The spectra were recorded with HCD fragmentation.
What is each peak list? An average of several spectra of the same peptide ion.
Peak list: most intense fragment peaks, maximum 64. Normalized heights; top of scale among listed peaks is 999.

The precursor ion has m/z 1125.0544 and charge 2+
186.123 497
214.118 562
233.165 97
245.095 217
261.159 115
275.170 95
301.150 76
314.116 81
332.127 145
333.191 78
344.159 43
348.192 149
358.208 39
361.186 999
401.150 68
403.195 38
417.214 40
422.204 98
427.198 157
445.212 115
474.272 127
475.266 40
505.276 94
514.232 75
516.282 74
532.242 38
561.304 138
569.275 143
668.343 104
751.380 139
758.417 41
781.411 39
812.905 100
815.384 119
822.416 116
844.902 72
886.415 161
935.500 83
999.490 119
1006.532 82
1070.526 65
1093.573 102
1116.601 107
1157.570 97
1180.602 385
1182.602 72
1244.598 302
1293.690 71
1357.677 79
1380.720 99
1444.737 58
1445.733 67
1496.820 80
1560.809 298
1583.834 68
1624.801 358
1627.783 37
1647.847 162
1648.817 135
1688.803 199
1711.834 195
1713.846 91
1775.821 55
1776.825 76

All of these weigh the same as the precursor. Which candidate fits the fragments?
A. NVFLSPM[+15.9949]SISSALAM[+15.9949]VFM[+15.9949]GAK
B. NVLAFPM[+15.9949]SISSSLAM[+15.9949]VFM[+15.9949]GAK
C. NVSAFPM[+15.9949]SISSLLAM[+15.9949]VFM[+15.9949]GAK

A, namely NVFLSPM[+15.9949]SISSALAM[+15.9949]VFM[+15.9949]GAK. b and y ions matched in the spectrum: 19 for A, 8 for B and 9 for C.

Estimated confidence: 99%
Peak labels:
a2: 186.12
b2: 214.12
internal FL-CO: 233.17
internal PM[+15.9949]: 245.10
internal FL: 261.16
y3: 275.17
internal SPM[+15.9949]-H2O: 314.12
internal SPM[+15.9949]: 332.13
a3: 333.19
b3-NH3: 344.16
internal FLS: 348.19
y4-CH4SO: 358.21
b3: 361.19
internal ALAM[+15.9949]: 403.20
y4: 422.20
internal LSPM[+15.9949]: 445.21
b4: 474.27
y5-CH4SO: 505.28
internal PM[+15.9949]SIS: 532.24
b5: 561.30
y5: 569.28
y6: 668.34
y7-CH4SO: 751.38
y16-CH4SO(2+): 812.91
y7: 815.38
y8-CH4SO: 822.42
y16(2+): 844.90
y8: 886.42
y9-CH4SO: 935.50
y9: 999.49
y10-CH4SO: 1006.53
y10: 1070.53
y11-CH4SO: 1093.57
y11: 1157.57
y12-CH4SO: 1180.60
y12: 1244.60
y13-CH4SO: 1293.69
y13: 1357.68
y14-CH4SO: 1380.72
y14: 1444.74
y14 13C: 1445.73
y16-CH4SO: 1624.80
y16: 1688.80
y17-CH4SO: 1711.83
y17: 1775.82
y17 13C: 1776.83